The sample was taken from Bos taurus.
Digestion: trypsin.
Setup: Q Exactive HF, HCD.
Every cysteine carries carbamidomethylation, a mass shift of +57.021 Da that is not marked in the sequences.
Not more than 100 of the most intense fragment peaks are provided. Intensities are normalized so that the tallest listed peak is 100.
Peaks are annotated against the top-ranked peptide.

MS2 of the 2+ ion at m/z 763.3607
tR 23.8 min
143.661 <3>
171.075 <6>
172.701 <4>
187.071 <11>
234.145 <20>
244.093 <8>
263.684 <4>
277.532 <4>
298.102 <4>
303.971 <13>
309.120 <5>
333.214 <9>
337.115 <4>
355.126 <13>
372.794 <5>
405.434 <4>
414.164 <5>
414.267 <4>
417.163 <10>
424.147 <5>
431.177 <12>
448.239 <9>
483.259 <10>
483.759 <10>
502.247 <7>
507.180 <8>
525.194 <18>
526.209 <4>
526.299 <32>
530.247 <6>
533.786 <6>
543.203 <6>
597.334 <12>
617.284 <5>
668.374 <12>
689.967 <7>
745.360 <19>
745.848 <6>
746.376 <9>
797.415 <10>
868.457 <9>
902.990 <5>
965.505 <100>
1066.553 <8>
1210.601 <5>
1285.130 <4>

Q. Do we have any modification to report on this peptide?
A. No reportable modification.

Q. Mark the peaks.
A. [(526.299, "y6"), (597.334, "y7 +A"), (668.374, "y8 +A"), (797.415, "y9 +E"), (868.457, "y10 +A"), (965.505, "y11 +P"), (483.259, "y11++"), (1066.553, "y12 +T"), (533.786, "y12++"), (1210.601, "y14 +GS"), (187.071, "b2 +EG"), (298.102, "b3-H2O"), (355.126, "b4-H2O"), (543.203, "b6-H2O"), (244.093, "int GEG"), (483.759, "y11++ 13C")]

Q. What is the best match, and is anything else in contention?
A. EGEGSTPAEAAPGAGPK (prob. 99%)

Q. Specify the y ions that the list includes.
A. y6, y7, y8, y9, y10, y11, y12 and y14.

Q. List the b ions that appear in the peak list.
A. b2.

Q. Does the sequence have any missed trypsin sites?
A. Missed sites: 0.